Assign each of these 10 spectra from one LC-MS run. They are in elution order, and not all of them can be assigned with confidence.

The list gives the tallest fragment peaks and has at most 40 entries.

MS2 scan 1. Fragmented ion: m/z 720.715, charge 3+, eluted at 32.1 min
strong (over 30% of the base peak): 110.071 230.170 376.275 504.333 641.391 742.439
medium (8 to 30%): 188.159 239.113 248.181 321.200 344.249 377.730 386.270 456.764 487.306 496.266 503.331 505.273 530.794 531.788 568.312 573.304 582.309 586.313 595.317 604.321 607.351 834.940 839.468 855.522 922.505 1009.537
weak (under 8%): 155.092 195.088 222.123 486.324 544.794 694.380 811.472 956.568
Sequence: [TMT6plex]-RTHSAGTS[Phospho]PTITHQK[TMT6plex]
Assignment confidence: 70%
Other contenders: [TMT6plex]-RTHSAGT[Phospho]SPTITHQK[TMT6plex] (25%)
Same sequence; the site is what is uncertain.
Neutral mass: 2159.123 Da
Fragment matches under the best match: 504.333 is y2; 376.275 is y1; 110.071 is immonium H; 230.170 is cleaved tag; 742.439 is y4; 641.391 is y3; 239.113 is internal TH; 487.306 is y2-NH3; 505.273 is b8-H3PO4++; 1009.537 is b8-H3PO4; 321.200 is y3++; 839.468 is b6; 922.505 is b7-H2O; 386.270 is b1; 607.351 is b3-NH3; 604.321 is b10-H3PO4++; 855.522 is y5; 694.380 is b4-NH3; 811.472 is a6; 956.568 is y6; 486.324 is y2-H2O

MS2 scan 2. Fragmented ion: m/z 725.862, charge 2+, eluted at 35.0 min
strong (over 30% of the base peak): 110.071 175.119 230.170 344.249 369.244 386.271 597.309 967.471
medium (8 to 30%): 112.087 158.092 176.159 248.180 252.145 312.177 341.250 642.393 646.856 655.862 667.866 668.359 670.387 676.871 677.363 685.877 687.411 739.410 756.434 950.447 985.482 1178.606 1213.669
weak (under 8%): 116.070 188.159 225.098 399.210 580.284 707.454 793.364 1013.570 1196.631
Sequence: [TMT6plex]-RPGFS[Phospho]PTSHR
Assignment confidence: 99%
Bonds covered: 6 of 9
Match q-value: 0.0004
Neutral mass: 1449.709 Da
Order not shown by the fragments: P2-F4, P6-T7
Fragment matches: 175.119 is y1; 230.170 is cleaved tag; 110.071 is immonium H; 967.471 is y9-H3PO4; 386.271 is b1; 597.309 is y5; 756.434 is b5-H3PO4; 676.871 is parent-H3PO4++; 112.087 is immonium R-NH3; 312.177 is y2; 158.092 is y1-NH3; 687.411 is b4; 670.387 is b4-NH3; 399.210 is y3; 580.284 is y5-NH3; 225.098 is internal SH

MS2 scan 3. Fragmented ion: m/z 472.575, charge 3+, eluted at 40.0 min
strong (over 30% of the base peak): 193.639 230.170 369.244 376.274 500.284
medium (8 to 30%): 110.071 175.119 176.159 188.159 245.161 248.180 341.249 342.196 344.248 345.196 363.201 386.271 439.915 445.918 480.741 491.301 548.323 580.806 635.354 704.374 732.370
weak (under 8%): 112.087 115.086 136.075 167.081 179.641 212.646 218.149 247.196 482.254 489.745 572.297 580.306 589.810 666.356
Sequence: [TMT6plex]-RMPS[Phospho]SGDK[TMT6plex]
Assignment confidence: 98%
Bonds covered: 5 of 7
Neutral mass: 1414.703 Da
Order not shown by the fragments: M2-S4
Fragment matches: 230.170 is cleaved tag; 376.274 is y1; 500.284 is b2-NH3; 193.639 is b1++; 548.323 is y3; 491.301 is y2; 439.915 is parent-H3PO4+++; 635.354 is y4; 386.271 is b1; 342.196 is b4-H3PO4++; 704.374 is y5-H3PO4; 112.087 is immonium R-NH3

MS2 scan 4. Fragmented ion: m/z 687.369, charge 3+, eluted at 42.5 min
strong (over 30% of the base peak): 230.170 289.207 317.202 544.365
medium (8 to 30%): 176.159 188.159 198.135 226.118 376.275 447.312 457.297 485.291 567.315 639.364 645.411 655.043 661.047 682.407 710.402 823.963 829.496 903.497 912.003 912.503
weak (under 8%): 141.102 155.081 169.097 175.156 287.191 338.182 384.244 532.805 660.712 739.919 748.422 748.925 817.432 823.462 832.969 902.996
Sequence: [TMT6plex]-SPAPGAPTRS[Phospho]PSTPAK[TMT6plex]
Assignment confidence: 98%
Bonds covered: 10 of 15
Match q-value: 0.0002
Neutral mass: 2059.085 Da
Order not shown by the fragments: P2-A3, P4-G5, P7-R9, P11-S12
Fragment matches: 230.170 is cleaved tag; 544.365 is y3; 317.202 is b1; 289.207 is a1; 376.275 is y1; 485.291 is b3; 829.496 is y6; 710.402 is b6; 682.407 is a6; 567.315 is b10-H3PO4++; 639.364 is b5; 457.297 is a3; 645.411 is y4; 226.118 is internal APG; 823.963 is y15-H3PO4++ 13C; 447.312 is y2; 169.097 is internal PA; 532.805 is b9++; 141.102 is internal PA-CO; 155.081 is internal PG; 823.462 is y15-H3PO4++

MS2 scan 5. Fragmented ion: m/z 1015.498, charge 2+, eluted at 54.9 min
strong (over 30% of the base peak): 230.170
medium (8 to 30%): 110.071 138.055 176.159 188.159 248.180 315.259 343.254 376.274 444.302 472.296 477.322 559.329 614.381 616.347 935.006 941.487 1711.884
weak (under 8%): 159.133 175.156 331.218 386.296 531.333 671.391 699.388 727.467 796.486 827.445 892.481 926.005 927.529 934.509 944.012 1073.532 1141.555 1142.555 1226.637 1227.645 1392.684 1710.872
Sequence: [TMT6plex]-LESGM[Oxidation]QNMS[Phospho]IHTK[TMT6plex]
Assignment confidence: 95%
Other contenders: [TMT6plex]-LESGMQNM[Oxidation]S[Phospho]IHTK[TMT6plex] (5%)
Same sequence; the site is what is uncertain.
Bonds covered: 8 of 12
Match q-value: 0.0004
Neutral mass: 2028.981 Da
Order not shown by the fragments: M5-S9
Fragment matches under the best match: 230.170 is cleaved tag; 477.322 is y2; 376.274 is y1; 343.254 is b1; 472.296 is b2; 614.381 is y3; 110.071 is immonium H; 315.259 is a1; 941.487 is b7-CH4SO; 616.347 is b4; 444.302 is a2; 559.329 is b3; 699.388 is b5-CH4SO; 827.445 is b6-CH4SO; 727.467 is y4; 531.333 is a3; 796.486 is y5-H3PO4; 927.529 is y6-H3PO4

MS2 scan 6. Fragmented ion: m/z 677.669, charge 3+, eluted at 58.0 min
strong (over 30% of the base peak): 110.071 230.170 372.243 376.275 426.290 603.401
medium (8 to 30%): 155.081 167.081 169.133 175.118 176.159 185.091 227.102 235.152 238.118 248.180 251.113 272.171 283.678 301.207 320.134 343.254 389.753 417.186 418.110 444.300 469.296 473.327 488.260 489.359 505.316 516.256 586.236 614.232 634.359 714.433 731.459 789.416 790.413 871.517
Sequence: [Acetyl]-AHS[Phospho]PVQSGLPGM[Oxidation]QNLK[TMT6plex]
Assignment confidence: 98%
Bonds covered: 7 of 15
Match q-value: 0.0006
Neutral mass: 2029.985 Da
Order not shown by the fragments: A1-H2, P4-V5, Q6-M12
Fragment matches: 230.170 is cleaved tag; 376.275 is y1; 110.071 is immonium H; 603.401 is y3; 489.359 is y2; 320.134 is b3-H3PO4; 418.110 is b3; 417.186 is b4-H3PO4; 614.232 is b5; 714.433 is y4-NH3; 731.459 is y4; 251.113 is b2; 871.517 is y6-CH4SO; 516.256 is b5-H3PO4; 586.236 is a5

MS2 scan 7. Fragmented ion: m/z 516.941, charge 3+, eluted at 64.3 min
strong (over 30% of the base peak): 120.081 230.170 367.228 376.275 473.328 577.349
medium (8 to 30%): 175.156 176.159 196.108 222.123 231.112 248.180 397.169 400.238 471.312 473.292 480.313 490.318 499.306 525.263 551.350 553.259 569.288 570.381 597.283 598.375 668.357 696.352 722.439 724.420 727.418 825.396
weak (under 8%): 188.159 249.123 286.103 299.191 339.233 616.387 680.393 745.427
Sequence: [TMT6plex]-S[Phospho]TVVEFSNK[TMT6plex]
Assignment confidence: 95%
Bonds covered: 7 of 8
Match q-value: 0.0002
Neutral mass: 1547.801 Da
Order not shown by the fragments: T2-V3
Fragment matches: 120.081 is immonium F; 230.170 is cleaved tag; 376.275 is y1; 577.349 is y3; 490.318 is y2; 400.238 is b2-H3PO4; 569.288 is a3; 597.283 is b3; 696.352 is b4; 499.306 is b3-H3PO4; 727.418 is b5-H3PO4; 473.292 is y2-NH3; 598.375 is b4-H3PO4; 724.420 is y4; 397.169 is b1; 668.357 is a4; 825.396 is b5

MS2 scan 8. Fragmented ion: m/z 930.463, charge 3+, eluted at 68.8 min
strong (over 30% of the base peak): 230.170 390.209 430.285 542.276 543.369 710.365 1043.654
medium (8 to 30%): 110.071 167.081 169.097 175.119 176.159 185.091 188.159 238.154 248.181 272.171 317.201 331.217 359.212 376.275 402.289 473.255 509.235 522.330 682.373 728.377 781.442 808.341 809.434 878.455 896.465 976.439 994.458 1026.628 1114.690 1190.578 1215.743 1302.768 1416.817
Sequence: [TMT6plex]-ENS[Phospho]PAVSPTT[Phospho]NSTAPFGLK[TMT6plex]PR
Assignment confidence: 45%
Other contenders: [TMT6plex]-ENS[Phospho]PAVSPT[Phospho]TNSTAPFGLK[TMT6plex]PR (45%); [TMT6plex]-ENS[Phospho]PAVS[Phospho]PTTNSTAPFGLK[TMT6plex]PR (10%)
Same sequence; the site is what is uncertain.
Neutral mass: 2788.367 Da
Fragment matches under the best match: 542.276 is b3-H3PO4; 230.170 is cleaved tag; 1043.654 is y7; 710.365 is b5-H3PO4; 1114.690 is y8; 359.212 is b1; 522.330 is y7++; 167.081 is internal SP-H2O; 473.255 is b2; 175.119 is y1; 1302.768 is y10; 976.439 is b7-H2O; 808.341 is b5; 272.171 is y2; 809.434 is b6-H3PO4; 1215.743 is y9; 1026.628 is y7-NH3; 331.217 is a1; 185.091 is internal SP; 896.465 is b7-H3PO4; 1416.817 is y11; 169.097 is internal PA

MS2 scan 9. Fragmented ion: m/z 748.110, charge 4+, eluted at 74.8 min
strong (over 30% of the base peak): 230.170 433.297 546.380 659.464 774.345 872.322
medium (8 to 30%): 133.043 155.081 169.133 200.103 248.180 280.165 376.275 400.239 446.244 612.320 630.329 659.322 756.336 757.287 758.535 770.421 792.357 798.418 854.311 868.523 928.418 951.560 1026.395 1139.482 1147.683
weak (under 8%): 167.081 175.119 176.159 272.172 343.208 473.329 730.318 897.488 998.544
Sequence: [TMT6plex]-TS[Phospho]GSDDPGIC[Carbamidomethyl]SNTDSTQAQVLLGK[TMT6plex]
Assignment confidence: 40%
Other contenders: [TMT6plex]-TSGS[Phospho]DDPGIC[Carbamidomethyl]SNTDSTQAQVLLGK[TMT6plex] (30%); [TMT6plex]-T[Phospho]SGSDDPGIC[Carbamidomethyl]SNTDSTQAQVLLGK[TMT6plex] (20%)
Same sequence; the site is what is uncertain.
Neutral mass: 2988.411 Da
Fragment matches under the best match: 433.297 is y2; 546.380 is y3; 872.322 is b6; 230.170 is cleaved tag; 659.464 is y4; 774.345 is b6-H3PO4; 376.275 is y1; 1026.395 is b8; 928.418 is b8-H3PO4; 758.535 is y5; 133.043 is immonium C(cam); 155.081 is internal PG; 400.239 is b2-H3PO4; 200.103 is internal QA; 854.311 is b6-H2O; 1139.482 is b9; 659.322 is b5-H3PO4

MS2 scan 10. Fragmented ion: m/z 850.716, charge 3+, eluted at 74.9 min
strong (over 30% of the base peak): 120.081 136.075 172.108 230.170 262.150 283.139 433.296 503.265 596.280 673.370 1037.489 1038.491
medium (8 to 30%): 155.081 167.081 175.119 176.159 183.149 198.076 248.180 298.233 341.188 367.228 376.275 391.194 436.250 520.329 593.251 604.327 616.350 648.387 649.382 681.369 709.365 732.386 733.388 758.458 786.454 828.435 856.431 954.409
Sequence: [TMT6plex]-HS[Phospho]C[Carbamidomethyl]IFPGQYNPSFISDESR
Assignment confidence: 99%
Bonds covered: 7 of 18
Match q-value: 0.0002
Neutral mass: 2549.126 Da
Order not shown by the fragments: S2-F5, P6-N10, P11-I14, S15-D16
Fragment matches: 230.170 is cleaved tag; 283.139 is internal PGQ; 120.081 is immonium F; 1038.491 is y9 13C; 1037.489 is y9; 136.075 is immonium Y; 596.280 is b3-H3PO4; 262.150 is y2; 391.194 is y3; 856.431 is b5-H3PO4; 367.228 is b1; 709.365 is b4-H3PO4; 436.250 is b2-H3PO4; 175.119 is y1; 593.251 is y5; 954.409 is b5

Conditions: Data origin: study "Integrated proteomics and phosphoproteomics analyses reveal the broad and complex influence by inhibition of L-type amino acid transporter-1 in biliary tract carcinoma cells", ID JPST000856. Sample species: Homo sapiens. Cells treated with JPH203 for 1 day; proteins digested, TMT-labelled, phosphopeptides enriched by immobilized metal affinity chromatography (IMAC) or whole proteome analysed; fractionated; LC-MS/MS on Q Exactive with MS2-based TMT quantitation. Sample conditions: strain: KKU-100; material: biliary tract cancer cells; extract: IMAC phosphopeptide enrichment. enzyme=trypsin. Instrument of acquisition: Q Exactive.